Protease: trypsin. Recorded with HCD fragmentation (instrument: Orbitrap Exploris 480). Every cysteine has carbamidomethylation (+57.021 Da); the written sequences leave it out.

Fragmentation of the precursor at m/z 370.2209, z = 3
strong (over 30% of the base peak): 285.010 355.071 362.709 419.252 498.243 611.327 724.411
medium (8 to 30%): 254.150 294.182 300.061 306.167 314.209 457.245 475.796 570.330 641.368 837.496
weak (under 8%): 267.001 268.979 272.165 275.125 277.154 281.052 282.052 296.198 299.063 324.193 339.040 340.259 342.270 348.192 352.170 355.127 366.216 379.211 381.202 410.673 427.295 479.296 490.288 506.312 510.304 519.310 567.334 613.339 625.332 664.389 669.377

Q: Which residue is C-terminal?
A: Arginine (R)

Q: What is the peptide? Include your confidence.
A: ASLLLLEHGR
Estimated probability: 99%
Close rivals: nothing close

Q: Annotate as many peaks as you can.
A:
611.327: y(5)
724.411: y(6)
498.243: y(4)
362.709: y(6)^2
419.252: y(7)^2
837.496: y(7)
306.167: y(5)^2
254.150: b(3)-H2O
314.209: int(SLL)
475.796: y(8)^2
519.310: y(9)^2
340.259: int(LLL)
510.304: y(9)-H2O^2
296.198: int(SLL-H2O)
352.170: y(3)-NH3
427.295: int(SLLL)

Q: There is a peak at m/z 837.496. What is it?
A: m/z 837.496 corresponds to y(7), i.e. the last 7 residues (LLLEHGR), charge 1+.

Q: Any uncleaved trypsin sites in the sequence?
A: No.

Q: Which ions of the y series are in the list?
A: y4, y5, y6, y7, y8 and y9.